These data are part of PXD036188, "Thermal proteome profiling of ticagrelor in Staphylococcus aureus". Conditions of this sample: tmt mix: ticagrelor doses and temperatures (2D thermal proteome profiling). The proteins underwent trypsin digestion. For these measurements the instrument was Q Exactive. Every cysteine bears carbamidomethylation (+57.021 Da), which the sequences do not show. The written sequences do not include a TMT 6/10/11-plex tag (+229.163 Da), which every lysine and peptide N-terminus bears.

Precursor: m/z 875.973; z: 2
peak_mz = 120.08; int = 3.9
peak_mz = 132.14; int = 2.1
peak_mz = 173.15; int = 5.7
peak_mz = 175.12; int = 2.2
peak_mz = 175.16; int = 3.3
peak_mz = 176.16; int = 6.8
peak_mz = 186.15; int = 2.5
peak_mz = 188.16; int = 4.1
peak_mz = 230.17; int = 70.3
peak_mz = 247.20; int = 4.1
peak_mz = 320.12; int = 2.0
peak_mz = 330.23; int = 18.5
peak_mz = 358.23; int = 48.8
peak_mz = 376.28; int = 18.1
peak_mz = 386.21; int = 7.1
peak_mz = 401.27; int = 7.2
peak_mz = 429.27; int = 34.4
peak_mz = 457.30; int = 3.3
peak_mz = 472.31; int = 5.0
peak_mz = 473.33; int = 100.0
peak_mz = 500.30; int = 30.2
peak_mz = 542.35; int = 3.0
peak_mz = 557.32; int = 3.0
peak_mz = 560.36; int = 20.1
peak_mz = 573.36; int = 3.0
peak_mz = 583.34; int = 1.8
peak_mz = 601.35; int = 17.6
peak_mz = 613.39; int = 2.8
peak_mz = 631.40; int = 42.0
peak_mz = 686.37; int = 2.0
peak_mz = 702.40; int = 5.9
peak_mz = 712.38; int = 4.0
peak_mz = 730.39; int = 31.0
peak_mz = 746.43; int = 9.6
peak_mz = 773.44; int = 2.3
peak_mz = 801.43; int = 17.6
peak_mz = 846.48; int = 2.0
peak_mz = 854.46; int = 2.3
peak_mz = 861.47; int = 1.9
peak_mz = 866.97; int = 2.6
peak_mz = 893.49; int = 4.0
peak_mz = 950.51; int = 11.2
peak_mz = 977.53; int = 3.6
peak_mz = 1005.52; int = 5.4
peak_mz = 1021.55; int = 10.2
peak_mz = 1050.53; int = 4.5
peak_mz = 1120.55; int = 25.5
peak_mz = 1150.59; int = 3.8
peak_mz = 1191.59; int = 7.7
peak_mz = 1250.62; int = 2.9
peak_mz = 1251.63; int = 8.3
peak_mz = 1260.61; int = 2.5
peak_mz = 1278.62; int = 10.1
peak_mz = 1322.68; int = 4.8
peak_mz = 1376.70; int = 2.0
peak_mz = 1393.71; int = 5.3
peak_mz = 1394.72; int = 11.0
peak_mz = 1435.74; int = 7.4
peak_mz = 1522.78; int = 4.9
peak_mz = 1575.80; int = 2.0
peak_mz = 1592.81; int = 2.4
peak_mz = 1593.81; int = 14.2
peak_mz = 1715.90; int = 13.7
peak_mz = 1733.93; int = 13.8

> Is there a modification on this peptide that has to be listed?
No.

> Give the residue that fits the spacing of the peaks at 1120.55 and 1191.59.
The observed gap, 71.04, agrees with the residue mass of alanine (A), 71.04.

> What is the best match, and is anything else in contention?
QAATEAGFDASPK - 0.99

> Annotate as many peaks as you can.
376.28  y(1)+
473.33  y(2)+
560.36  y(3)+
631.40  y(4)+
746.43  y(5)+
893.49  y(6)+
950.51  y(7)+
1021.55  y(8)+
1150.59  y(9)+
1251.63  y(10)+
1322.68  y(11)+
1393.71  y(12)+
358.23  b(1)+
429.27  b(2)+
500.30  b(3)+
601.35  b(4)+
730.39  b(5)+
801.43  b(6)+
1005.52  b(8)+
1120.55  b(9)+
1191.59  b(10)+
1278.62  b(11)+
542.35  y(3)-H2O+
613.39  y(4)-H2O+
583.34  b(4)-H2O+
712.38  b(5)-H2O+
1260.61  b(11)-H2O+
330.23  a(1)+
401.27  a(2)+
472.31  a(3)+
573.36  a(4)+
702.40  a(5)+
773.44  a(6)+
977.53  a(8)+
1250.62  a(11)+
866.97  precursor-H2O++
320.12  internal GFD
120.08  imm. F
230.17  cleaved tag